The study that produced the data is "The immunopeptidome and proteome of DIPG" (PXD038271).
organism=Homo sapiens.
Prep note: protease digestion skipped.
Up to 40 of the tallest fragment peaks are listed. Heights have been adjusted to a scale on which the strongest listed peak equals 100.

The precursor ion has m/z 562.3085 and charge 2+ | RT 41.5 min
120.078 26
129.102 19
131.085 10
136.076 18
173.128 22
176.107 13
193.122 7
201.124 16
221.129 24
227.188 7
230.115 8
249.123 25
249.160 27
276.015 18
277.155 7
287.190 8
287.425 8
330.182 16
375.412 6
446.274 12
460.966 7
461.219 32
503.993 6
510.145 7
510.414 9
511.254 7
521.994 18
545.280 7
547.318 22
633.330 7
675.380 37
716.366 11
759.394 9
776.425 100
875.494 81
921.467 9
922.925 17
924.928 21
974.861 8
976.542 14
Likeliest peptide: FTVTQTGITR, 99%
Modified residues: none; Calculated mass: 1122.6033 Da; Error: -0.8 ppm; Organism: Homo sapiens
Ions assigned:
internal-TV-CO: 173.128
internal-TV: 201.124
a2: 221.129
internal-TQ: 230.115
b2: 249.123
b3-H2O: 330.182
y4: 446.274
y5: 547.318
y6: 675.380
y7-NH3: 759.394
y7: 776.425
y8: 875.494
y9: 976.542